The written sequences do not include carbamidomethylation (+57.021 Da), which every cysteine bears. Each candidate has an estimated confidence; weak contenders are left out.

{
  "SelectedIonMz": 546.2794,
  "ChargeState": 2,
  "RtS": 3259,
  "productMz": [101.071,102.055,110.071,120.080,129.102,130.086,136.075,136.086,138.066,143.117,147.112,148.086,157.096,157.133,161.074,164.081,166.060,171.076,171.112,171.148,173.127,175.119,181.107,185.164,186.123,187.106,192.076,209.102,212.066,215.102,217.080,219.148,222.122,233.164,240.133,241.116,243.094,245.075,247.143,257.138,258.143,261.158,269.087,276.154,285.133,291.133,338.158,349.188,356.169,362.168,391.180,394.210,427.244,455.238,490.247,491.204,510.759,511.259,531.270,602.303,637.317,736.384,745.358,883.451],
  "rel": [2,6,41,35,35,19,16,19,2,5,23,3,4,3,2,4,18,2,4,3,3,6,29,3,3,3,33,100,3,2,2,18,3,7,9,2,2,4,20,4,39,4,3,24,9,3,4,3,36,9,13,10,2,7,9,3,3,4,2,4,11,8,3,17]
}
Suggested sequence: AHFVFVDEK (confidence 0.99)
Modified residues: none
Monoisotopic mass: 1090.5447 Da
Explained intensity: 75%
Protein: Zn(2+) transporter (DASC09_062980, A0AAV5QVX8)
Precursor neutral mass: 1090.544 Da
Stretches of unproven order: none
Labelled peaks:
* 147.112 = y1+
* 276.154 = y2+
* 391.180 = y3+
* 490.247 = y4+
* 637.317 = y5+
* 736.384 = y6+
* 883.451 = y7+
* 510.759 = y8++
* 209.102 = b2+
* 356.169 = b3+
* 455.238 = b4+
* 602.303 = b5+
* 129.102 = y1-H2O+
* 130.086 = y1-NH3+
* 258.143 = y2-H2O+
* 338.158 = b3-H2O+
* 181.107 = a2+
* 427.244 = a4+
* 187.106 = int(VD-CO)
* 215.102 = int(VD)
* 217.080 = int(DE-CO)
* 219.148 = int(FV-CO)
* 245.075 = int(DE)
* 247.143 = int(FV)
* 257.138 = int(HF-CO)
* 285.133 = int(HF)
* 362.168 = int(FVD)
* 394.210 = int(FVF)
* 531.270 = int(HFVF)
* 102.055 = immonium E
* 110.071 = immonium H
* 120.080 = immonium F
* 511.259 = y8++ isotope

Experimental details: The protein sample was treated with trypsin for digestion. Acquisition: HCD on Q Exactive.